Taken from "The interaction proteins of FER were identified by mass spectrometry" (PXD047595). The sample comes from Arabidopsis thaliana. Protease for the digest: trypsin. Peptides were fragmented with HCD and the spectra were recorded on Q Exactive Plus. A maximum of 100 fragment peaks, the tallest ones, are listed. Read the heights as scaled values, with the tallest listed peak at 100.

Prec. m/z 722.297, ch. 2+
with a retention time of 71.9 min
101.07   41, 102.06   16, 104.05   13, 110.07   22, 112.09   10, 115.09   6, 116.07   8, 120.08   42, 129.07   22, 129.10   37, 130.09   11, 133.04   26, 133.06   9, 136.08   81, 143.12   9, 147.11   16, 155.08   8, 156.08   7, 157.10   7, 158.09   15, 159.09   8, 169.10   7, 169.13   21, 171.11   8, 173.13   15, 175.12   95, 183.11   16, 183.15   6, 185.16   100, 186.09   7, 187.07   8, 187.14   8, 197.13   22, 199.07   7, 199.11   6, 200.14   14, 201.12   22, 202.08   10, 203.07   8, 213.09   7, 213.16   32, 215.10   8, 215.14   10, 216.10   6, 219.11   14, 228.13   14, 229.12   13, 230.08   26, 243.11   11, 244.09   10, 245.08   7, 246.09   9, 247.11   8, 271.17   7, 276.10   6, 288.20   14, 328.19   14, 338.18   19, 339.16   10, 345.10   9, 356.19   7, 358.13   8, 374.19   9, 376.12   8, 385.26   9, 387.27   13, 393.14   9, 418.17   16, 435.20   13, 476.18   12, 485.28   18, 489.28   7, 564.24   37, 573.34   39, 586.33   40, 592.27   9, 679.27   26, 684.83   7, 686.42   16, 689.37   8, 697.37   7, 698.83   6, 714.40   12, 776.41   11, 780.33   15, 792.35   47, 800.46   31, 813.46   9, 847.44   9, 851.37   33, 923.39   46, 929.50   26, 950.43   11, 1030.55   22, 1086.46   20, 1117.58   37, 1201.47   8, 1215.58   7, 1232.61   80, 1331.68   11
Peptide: GANDYMLDEMER, 99%
Elemental formula: C58H90N16O23S2
Matched intensity: 29%
Precursor neutral mass: 1442.579 Da
Order taken from the database: G1-A2, M10-E11
Matched peaks:
101.07  a2
102.06  E immonium
104.05  M immonium
112.09  R-17 immonium
129.07  b2
136.08  Y immonium
158.09  y1-17
175.12  y1
243.11  b3
376.12  internal DEM
393.14  internal NDY
418.17  y3-17
435.20  y3
564.24  y4
679.27  y5
792.35  y6
923.39  y7
1086.46  y8